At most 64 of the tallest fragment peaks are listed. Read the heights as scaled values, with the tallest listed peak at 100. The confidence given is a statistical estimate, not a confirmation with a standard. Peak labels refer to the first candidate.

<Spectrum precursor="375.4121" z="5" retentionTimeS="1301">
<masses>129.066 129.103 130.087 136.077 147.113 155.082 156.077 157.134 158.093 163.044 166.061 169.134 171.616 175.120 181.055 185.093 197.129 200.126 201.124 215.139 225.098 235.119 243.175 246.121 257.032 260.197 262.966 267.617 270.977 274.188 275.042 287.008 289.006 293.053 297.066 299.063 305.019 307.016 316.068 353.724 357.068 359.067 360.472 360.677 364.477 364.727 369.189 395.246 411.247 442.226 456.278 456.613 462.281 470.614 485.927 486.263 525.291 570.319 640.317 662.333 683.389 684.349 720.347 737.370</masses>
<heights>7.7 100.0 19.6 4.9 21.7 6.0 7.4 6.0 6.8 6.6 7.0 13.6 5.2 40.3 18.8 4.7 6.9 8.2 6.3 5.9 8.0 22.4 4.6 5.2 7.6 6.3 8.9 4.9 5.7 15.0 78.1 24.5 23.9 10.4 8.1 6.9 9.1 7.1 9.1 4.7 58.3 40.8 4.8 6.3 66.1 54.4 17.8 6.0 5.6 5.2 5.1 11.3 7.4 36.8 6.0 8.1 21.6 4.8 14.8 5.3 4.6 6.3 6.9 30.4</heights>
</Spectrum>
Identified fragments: 175.120 [y1]; 737.370 [y6]; 525.291 [y4]; 369.189 [y6++]; 274.188 [y2]; 640.317 [y5]; 720.347 [y6-NH3]; 158.093 [y1-NH3]; 360.677 [y6-NH3++]; 411.247 [y3]; 662.333 [y11++]
First choice: KPVKPHSSFKPDNHVR
How sure: 0.90
Other contenders: none in contention
Mods: none; Molecular formula: C84H133N27O22; Precursor error: +6.5 ppm; Share of listed intensity explained: 17%; Bonds covered: 7 of 15; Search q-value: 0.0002; Order taken from the database: K1-P5, H6-K10

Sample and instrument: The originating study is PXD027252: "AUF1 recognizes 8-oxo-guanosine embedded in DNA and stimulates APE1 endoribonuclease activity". The specimen is from Homo sapiens. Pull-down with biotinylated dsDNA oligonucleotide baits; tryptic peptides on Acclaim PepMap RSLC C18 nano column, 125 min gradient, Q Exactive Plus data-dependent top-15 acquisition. Proteins were proteolysed with trypsin. The fragmentation method was HCD.